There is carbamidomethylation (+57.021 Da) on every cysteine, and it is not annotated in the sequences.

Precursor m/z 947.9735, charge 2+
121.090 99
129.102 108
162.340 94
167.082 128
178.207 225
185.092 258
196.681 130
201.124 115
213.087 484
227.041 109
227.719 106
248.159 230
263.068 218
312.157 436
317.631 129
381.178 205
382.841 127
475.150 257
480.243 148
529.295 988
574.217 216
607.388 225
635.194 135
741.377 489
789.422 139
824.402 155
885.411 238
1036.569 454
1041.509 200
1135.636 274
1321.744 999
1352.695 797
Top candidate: M[Oxidation]DPDVSVVSGDAVFLVTK
Confidence: high
Modifications: oxidation on M1 | Explained intensity: 38% | Cleavages seen: 7 of 17 | Precursor neutral mass: 1893.932 Da | Order not shown by the fragments: M1-D2, P3-D4, S6-V7, S9-V13, F14-V16, T17-K18
Peak assignments:
121.090 99 none
129.102 108 y1-H2O
162.340 94 none
167.082 128 none
178.207 225 none
185.092 258 none
196.681 130 none
201.124 115 none
213.087 484 none
227.041 109 none
227.719 106 none
248.159 230 y2
263.068 218 b2
312.157 436 internal PDV
317.631 129 none
381.178 205 none
382.841 127 none
475.150 257 b4
480.243 148 none
529.295 988 none
574.217 216 b5
607.388 225 y5
635.194 135 none
741.377 489 none
789.422 139 none
824.402 155 none
885.411 238 none
1036.569 454 y10
1041.509 200 none
1135.636 274 y11
1321.744 999 y13
1352.695 797 none

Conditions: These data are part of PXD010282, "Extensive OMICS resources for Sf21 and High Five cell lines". The study's record names Spodoptera frugiperda and Trichoplusia ni. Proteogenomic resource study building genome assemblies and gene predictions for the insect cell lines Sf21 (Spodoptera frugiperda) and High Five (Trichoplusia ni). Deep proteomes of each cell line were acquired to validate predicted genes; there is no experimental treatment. The sample: strain: High Five; material: cells; extract: tryptic peptides, high pH reversed-phase prefractionated; method: MaxQuant Andromeda peak list, HCD FTMS. Digestion enzyme: trypsin. Fragment peaks have been charge-reduced to 1+ wherever their charge could be determined.